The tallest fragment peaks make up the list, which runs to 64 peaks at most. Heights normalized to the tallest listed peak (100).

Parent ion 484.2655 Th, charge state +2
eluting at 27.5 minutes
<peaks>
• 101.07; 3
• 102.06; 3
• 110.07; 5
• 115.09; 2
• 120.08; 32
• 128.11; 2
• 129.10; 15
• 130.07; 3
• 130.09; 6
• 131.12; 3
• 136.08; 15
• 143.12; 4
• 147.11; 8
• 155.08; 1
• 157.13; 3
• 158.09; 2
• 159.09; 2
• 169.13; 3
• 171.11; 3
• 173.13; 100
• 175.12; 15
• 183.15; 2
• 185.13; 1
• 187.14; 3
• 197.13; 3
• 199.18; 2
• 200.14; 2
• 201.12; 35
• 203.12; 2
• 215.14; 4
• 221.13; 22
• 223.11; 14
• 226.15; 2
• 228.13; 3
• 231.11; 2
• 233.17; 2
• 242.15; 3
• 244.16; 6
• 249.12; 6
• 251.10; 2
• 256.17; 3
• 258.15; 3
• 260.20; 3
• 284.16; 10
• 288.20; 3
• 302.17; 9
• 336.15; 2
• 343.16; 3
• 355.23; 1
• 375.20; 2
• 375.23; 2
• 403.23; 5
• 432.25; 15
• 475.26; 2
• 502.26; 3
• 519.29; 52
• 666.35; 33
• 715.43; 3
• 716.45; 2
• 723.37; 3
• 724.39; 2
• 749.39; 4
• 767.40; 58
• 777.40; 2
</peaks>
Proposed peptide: SLTFSGSLR (99%)
Theoretical neutral mass: 966.5134 Da
Precursor mass error: +3.1 ppm
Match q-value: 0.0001
Precursor neutral mass: 966.516 Da
Peak annotations:
* 120.08 = F immonium
* 158.09 = y1-NH3
* 173.13 = a2
* 175.12 = y1
* 187.14 = int. LT-CO
* 197.13 = int. LT-H2O
* 201.12 = b2
* 215.14 = int. LT
* 258.15 = int. GSL
* 284.16 = b3-H2O
* 288.20 = y2
* 302.17 = b3
* 336.15 = int. TFS
* 375.20 = y7-H2O 2+
* 375.23 = y3
* 432.25 = y4
* 475.26 = precursor-H2O 2+
* 502.26 = y5-NH3
* 519.29 = y5
* 666.35 = y6
* 749.39 = y7-H2O
* 767.40 = y7

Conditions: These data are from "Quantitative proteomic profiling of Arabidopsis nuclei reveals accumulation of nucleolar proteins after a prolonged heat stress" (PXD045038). The sample analysed here came from Arabidopsis thaliana. The sample: strain: Col-0; material: seedling nuclei; time: 15-day-old seedlings; medium: MS medium with 1% sucrose; extract: nuclear protein extract. Digested with trypsin. The spectra were recorded on Q Exactive Plus.